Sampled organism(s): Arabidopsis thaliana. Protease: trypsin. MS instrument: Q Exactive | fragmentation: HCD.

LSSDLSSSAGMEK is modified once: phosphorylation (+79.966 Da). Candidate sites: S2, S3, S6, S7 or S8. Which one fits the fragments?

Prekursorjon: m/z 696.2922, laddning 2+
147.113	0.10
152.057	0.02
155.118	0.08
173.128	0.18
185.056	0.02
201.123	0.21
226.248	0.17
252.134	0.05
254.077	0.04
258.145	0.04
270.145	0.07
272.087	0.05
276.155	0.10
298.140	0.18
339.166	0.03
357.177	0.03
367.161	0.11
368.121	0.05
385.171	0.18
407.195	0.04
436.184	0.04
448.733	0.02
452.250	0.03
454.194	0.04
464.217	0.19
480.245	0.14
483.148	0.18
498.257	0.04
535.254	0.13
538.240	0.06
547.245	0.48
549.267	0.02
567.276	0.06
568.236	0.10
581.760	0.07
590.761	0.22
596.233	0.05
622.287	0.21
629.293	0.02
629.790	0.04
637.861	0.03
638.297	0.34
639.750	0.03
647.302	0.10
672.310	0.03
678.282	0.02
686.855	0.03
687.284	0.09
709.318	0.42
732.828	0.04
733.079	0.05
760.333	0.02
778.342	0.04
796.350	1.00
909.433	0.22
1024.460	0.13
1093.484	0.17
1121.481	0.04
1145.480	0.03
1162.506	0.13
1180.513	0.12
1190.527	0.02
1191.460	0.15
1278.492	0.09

S3 is the site: LSS[+79.9663]DLSSSAGMEK. The observation of b2+ at 201.123 and y11+ at 1191.460 is consistent with S3 and inconsistent with S2. b4+ at 483.148, y8+ at 796.350 and y9+ at 909.433 will fit S3 but will not fit S6. The signal assigned to y7+ at 709.318, y8+ at 796.350 and y9+ at 909.433 is compatible with S3 and not with S7.

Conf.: very high
Explained peaks:
mz,ion
147.113,y1+
173.128,a2+
201.123,b2+
258.145,y2-H2O+
270.145,b3-H3PO4+
276.155,y2+
368.121,b3+
385.171,b4-H3PO4+
407.195,y3+
464.217,y4+
483.148,b4+
498.257,b5-H3PO4+
535.254,y5+
547.245,y11-H3PO4++
568.236,a5+
590.761,y12-H3PO4++
596.233,b5+
622.287,y6+
639.750,y12++
647.302,prec-H3PO4++
687.284,prec-H2O++
709.318,y7+
778.342,y8-H2O+
796.350,y8+
909.433,y9+
1024.460,y10+
1093.484,y11-H3PO4+
1180.513,y12-H3PO4+
1191.460,y11+
1278.492,y12+